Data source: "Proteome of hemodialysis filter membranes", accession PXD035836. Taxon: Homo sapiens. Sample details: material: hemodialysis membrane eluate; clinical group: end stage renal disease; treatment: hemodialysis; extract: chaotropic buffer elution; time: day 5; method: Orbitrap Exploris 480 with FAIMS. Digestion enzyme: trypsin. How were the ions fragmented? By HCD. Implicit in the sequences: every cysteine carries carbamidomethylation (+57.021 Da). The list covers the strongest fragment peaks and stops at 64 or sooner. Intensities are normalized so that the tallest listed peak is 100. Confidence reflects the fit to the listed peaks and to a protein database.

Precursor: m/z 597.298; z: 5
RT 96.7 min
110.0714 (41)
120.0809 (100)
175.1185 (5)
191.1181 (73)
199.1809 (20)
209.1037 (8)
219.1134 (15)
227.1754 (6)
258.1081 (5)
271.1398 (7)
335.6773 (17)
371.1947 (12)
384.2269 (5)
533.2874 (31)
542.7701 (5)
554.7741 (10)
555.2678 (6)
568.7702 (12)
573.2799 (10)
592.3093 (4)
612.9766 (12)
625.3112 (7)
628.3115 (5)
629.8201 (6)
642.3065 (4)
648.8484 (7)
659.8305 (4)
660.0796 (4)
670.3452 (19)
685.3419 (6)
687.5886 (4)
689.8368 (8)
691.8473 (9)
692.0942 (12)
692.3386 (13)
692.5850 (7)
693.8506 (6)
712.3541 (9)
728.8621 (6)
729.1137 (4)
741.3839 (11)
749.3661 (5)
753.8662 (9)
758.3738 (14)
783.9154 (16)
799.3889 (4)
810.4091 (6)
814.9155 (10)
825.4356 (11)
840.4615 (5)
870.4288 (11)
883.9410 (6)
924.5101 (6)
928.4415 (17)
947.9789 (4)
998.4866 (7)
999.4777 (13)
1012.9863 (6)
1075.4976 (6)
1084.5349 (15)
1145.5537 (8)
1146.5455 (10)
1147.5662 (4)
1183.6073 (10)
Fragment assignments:
  175.12 y1
  533.29 y5
  670.35 y6
  335.68 y6++
  741.38 y7
  371.19 y7++
  870.43 y8
  998.49 y9
  1145.55 y10
  573.28 y10++
  629.82 y11++
  693.85 y12++
  758.37 y13++
  814.92 y14++
  612.98 y16+++
  219.11 b2
  1146.55 b10
  685.34 y12-NH3++
  749.37 y13-H2O++
  191.12 a2
  209.10 internal-AH
  258.11 internal-EQ
  110.07 imm. H
  120.08 imm. F
Match: AFEDELRGLDAHLEQIFQEAHGMVAR (prob. 99%)
Mods: none
Formula: C130H200N38O41S
Intensity explained: 58%
Cleavages seen: 13 of 25
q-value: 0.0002
Source protein: Spectrin beta chain, erythrocytic (SPTB, P11277)
Residues: 681-706
Species: Homo sapiens
Residues whose order the peaks leave open: A1-F2, E3-D10, A11-H12, G22-A25